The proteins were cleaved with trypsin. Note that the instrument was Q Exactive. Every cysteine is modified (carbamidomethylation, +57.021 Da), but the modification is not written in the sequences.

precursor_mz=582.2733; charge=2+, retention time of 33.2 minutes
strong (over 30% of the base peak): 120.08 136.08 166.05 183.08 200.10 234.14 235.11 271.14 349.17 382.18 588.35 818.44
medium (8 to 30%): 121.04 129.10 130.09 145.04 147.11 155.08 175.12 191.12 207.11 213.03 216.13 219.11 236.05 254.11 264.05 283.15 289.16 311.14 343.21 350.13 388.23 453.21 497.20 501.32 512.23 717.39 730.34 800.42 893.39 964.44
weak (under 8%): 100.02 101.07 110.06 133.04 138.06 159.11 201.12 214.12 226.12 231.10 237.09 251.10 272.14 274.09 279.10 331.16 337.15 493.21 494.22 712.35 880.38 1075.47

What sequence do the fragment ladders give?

The neutral mass of the precursor (m/z 582.2733, 2+) is 1162.532 Da.

Starting from water plus a proton (19.018), the y series reads from the C-terminus:
y1 147.11: +128.09 = K
y2 234.14: +87.03 = S
y3 349.17: +115.03 = D
y4 512.23: +163.06 = Y
y6 730.34: +218.11 = a gap consistent with A + F
y8 964.44: +234.10 = a gap consistent with A + Y, or F + S, or H + P
From the last y ion up to MH+: 199.10 = a gap consistent with A + Q

Reading from the N-terminal end, the b series starts at a proton (1.007):
b2 200.10: +199.09 = a gap consistent with A + Q
b3 271.14: +71.04 = A

Between the cleavages of b 271.14 and y 730.34, by the precursor mass: 163.07 = Y

That gives <199.09>AY<218.11>YDSK; these steps do not settle the rest.

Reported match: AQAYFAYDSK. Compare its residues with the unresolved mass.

- AQ: calculated 199.096, observed 199.09
- FA: calculated 218.106, observed 218.11
Whole peptide: calculated 1162.529 Da, measured 1162.532.

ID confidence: confident, 99%
Assigned peaks: {"147.11": "y1", "234.14": "y2", "349.17": "y3", "512.23": "y4", "730.34": "y6", "964.44": "y8", "200.10": "b2", "271.14": "b3", "129.10": "y1-H2O", "130.09": "y1-NH3", "216.13": "y2-H2O", "331.16": "y3-H2O", "494.22": "y4-H2O", "1075.47": "y9-NH3", "183.08": "b2-NH3", "254.11": "b3-NH3", "191.12": "internal FA-CO", "207.11": "internal AY-CO", "219.11": "internal FA", "235.11": "internal AY", "251.10": "internal YD-CO", "279.10": "internal YD", "283.15": "internal YF-CO", "311.14": "internal YF", "350.13": "internal AYD", "382.18": "internal AYF", "453.21": "internal AYFA", "497.20": "internal FAYD", "101.07": "immonium Q", "120.08": "immonium F", "136.08": "immonium Y"}